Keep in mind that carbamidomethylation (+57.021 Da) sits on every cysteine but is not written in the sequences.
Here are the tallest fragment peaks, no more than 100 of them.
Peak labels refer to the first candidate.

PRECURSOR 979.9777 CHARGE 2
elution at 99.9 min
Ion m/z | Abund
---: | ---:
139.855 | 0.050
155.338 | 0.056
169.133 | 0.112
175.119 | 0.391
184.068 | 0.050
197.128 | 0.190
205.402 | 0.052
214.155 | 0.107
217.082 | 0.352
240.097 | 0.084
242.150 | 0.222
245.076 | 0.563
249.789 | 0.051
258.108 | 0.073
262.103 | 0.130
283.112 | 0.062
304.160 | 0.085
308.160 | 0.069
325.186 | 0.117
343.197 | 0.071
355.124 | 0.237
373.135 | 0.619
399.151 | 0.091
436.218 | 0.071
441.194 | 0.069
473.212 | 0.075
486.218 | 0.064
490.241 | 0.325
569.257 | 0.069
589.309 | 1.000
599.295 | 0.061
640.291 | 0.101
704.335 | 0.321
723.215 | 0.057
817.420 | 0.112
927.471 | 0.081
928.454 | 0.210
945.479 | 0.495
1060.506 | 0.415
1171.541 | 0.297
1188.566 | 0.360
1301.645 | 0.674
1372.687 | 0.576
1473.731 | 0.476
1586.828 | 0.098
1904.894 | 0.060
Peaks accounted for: y1 at 175.119 | y2 at 304.160 | y3 at 490.241 | y4 at 589.309 | y5 at 704.335 | y6 at 817.420 | y7 at 945.479 | y8 at 1060.506 | y9 at 1188.566 | y10 at 1301.645 | y11 at 1372.687 | y12 at 1473.731 | y13 at 1586.828 | b2 at 245.076 | b3 at 373.135 | b4 at 486.218 | y3-NH3 at 473.212 | y7-H2O at 927.471 | y7-NH3 at 928.454 | y9-NH3 at 1171.541 | b3-H2O at 355.124 | b5-H2O at 569.257 | b6-H2O at 640.291 | a2 at 217.082 | int(QL-CO) at 214.155 | int(EQ-H2O) at 240.097 | int(QL) at 242.150 | int(EQ) at 258.108 | int(QLT-H2O) at 325.186 | int(QLT) at 343.197
Sequence: DEQLTALQDQLDVWER [secure, 99%]
PTMs: none
Monoisotopic mass: 1957.9381 Da
Precursor mass error: +1.4 ppm
Bond coverage: 14 of 15
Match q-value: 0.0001
Protein match: Protein SLA2 (SLA2, P33338)
Organism: Saccharomyces cerevisiae
Measured neutral mass: 1957.941 Da

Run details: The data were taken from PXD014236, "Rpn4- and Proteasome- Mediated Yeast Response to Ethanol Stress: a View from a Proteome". Species: Saccharomyces cerevisiae. Cells lysed by sonication in ProteaseMAX, reduced, alkylated, trypsin digested, desalted on Oasis HLB. Nano LC C18 (120 min gradient) on Q Exactive HF, DDA top 15. Recorded for this sample: medium: YPD. Enzyme: trypsin. Instrument of acquisition: Q Exactive HF.